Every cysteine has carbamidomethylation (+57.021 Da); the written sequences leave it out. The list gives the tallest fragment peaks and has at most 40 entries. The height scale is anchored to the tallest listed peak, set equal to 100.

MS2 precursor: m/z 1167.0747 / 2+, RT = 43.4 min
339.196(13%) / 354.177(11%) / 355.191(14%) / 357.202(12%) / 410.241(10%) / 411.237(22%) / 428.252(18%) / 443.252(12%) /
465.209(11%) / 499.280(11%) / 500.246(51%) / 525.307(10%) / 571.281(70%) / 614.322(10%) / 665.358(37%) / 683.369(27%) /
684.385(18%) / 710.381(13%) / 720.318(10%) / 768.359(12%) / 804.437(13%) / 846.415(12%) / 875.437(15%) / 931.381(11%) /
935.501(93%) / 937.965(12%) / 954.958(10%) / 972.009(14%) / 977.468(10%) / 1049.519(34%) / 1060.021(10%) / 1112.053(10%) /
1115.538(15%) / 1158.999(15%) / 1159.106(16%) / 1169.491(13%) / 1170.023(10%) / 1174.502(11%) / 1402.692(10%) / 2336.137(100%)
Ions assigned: 500.246 [y5], 571.281 [y6], 935.501 [y10], 428.252 [b5], 525.307 [b6], 683.369 [b8], 1049.519 [y11-NH3], 410.241 [b5-H2O], 665.358 [b8-H2O], 354.177 [int(APNA)]
Leading candidate: AAATLPSAPPMMQMPPAVAPNAAQ (very likely)
Modified residues: none
Elemental formula: C101H165N27O30S3
Explained intensity: 44%
Backbone bonds with an ion: 6 of 23
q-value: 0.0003
Organism: Caulobacter vibrioides
Precursor neutral mass: 2332.135 Da

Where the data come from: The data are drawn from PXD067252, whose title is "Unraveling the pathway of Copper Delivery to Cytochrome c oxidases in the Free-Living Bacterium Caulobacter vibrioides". Sample species: Caulobacter vibrioides NA1000. Recorded for this sample: strain: NA1000; material: whole cells. Proteins were subjected to digestion with trypsin. Note that the instrument was timsTOF Pro.